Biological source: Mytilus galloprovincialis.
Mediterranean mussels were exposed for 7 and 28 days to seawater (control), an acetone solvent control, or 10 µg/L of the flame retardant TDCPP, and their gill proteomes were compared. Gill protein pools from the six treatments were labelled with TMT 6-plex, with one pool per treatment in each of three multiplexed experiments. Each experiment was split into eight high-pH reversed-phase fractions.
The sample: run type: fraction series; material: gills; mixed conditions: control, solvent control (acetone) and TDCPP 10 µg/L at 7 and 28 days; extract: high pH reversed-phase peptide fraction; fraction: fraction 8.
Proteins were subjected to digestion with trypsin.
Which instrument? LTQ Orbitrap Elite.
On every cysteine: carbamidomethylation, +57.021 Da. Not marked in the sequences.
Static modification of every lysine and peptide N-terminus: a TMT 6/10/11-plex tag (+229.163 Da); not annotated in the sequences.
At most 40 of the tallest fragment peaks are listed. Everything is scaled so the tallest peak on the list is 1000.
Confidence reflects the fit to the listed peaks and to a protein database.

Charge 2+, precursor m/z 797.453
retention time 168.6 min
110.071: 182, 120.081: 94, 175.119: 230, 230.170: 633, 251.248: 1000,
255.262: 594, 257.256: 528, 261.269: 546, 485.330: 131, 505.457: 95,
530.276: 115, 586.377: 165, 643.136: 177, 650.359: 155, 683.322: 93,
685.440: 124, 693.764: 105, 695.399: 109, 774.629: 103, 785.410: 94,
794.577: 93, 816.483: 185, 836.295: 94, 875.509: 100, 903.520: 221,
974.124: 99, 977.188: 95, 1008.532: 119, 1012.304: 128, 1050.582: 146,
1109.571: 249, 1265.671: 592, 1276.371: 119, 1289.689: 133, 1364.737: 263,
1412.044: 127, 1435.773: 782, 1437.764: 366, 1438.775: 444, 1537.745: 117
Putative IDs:
- VGVTVMSFIQQR (confidence 99%)
Chemical formula: C68[13C]4H121N18[15N]O19S
Share of listed intensity explained: 30%
Bonds covered: 8 of 11
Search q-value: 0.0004
Order not fixed by the main ion series: G2-V3, I9-Q11
Fragment assignments: 230.170 is tag ion, 1265.671 is y11, 1109.571 is y9, 175.119 is y1, 903.520 is b7, 816.483 is b6, 586.377 is b4, 1050.582 is b8, 485.330 is b3, 685.440 is b5, 1008.532 is y8, 120.081 is imm(F)